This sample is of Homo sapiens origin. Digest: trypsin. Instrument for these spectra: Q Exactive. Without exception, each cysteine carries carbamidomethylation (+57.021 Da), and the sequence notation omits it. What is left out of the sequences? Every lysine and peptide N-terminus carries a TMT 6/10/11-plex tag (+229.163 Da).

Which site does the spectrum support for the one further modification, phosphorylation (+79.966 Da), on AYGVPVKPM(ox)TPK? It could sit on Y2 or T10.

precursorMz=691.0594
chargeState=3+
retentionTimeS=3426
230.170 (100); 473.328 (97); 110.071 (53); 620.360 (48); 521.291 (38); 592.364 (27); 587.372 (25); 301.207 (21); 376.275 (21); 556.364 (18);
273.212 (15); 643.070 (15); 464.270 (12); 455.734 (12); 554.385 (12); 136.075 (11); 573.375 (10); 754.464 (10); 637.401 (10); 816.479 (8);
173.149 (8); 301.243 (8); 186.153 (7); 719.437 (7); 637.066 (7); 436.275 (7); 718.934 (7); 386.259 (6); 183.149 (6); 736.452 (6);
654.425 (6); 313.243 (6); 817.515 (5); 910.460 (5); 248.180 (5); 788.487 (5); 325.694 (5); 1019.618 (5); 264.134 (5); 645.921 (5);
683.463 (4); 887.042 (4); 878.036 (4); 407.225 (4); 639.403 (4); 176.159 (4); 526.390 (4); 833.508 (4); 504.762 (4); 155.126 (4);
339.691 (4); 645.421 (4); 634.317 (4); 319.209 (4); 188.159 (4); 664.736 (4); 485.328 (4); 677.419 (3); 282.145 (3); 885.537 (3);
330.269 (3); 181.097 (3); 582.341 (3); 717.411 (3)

The signal assigned to b(3) at 521.291, b(7)++ at 587.372 and b(4) at 620.360 is compatible with T10 and not with Y2. It sits on T10: AYGVPVKPM(ox)T(ph)PK.

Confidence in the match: 99%
Fragment matches: 376.275 y(1) | 473.328 y(2) | 301.207 b(1) | 464.270 b(2) | 521.291 b(3) | 620.360 b(4) | 717.411 b(5) | 816.479 b(6) | 587.372 b(7)++ | 556.364 y(3)-H3PO4 | 677.419 y(8)-H3PO4++ | 273.212 a(1) | 436.275 a(2) | 592.364 a(4) | 788.487 a(6) | 554.385 int. PVK | 136.075 immonium Y | 230.170 tag ion